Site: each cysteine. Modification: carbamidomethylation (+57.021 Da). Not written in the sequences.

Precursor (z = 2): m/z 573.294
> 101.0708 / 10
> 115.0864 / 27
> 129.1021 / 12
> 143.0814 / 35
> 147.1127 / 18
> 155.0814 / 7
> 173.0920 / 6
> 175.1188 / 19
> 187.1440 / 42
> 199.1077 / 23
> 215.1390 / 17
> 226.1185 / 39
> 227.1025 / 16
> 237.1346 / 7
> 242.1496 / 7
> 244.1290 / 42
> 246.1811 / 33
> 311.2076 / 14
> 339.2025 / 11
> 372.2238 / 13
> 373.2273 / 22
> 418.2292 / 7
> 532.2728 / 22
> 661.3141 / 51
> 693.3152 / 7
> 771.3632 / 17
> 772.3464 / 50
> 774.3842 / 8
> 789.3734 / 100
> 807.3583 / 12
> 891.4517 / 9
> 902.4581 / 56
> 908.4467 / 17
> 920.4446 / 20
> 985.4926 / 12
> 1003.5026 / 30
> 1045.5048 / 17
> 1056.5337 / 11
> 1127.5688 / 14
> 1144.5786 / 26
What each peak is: 147.1127 (y1 +K) | 246.1811 (y2 +V) | 418.2292 (y4 +GD) | 532.2728 (y5 +N) | 661.3141 (y6 +E) | 789.3734 (y7 +Q) | 902.4581 (y8 +L) | 1003.5026 (y9 +T) | 143.0814 (b2 +AA) | 244.1290 (b3 +T) | 129.1021 (y1-H2O) | 771.3632 (y7-H2O) | 772.3464 (y7-NH3) | 985.4926 (y9-H2O) | 1056.5337 (y10-H2O) | 226.1185 (b3-H2O) | 339.2025 (b4-H2O) | 115.0864 (a2) | 155.0814 (int. AT-H2O) | 173.0920 (int. AT) | 187.1440 (int. TL-CO) | 215.1390 (int. TL) | 242.1496 (int. LQ) | 101.0708 (imm Q)
Candidates:
* AATLQENGDVK, probability 99%
PTMs: none | Calculated mass: 1144.5724 Da | Bonds covered: 8 of 10 | Neutral mass: 1144.573 Da

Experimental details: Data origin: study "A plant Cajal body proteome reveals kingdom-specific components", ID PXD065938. Organism: Nicotiana benthamiana. Experimental condition: material: leaf nuclear fractions and isolated Cajal bodies; extract: fluorescence-activated sorted nuclei and particles, crosslink reversed; method: label-free, Orbitrap Exploris 480, top20 HCD; pooled peak list. The sample was digested using trypsin. Note that fragments of known charge are reported as if singly charged.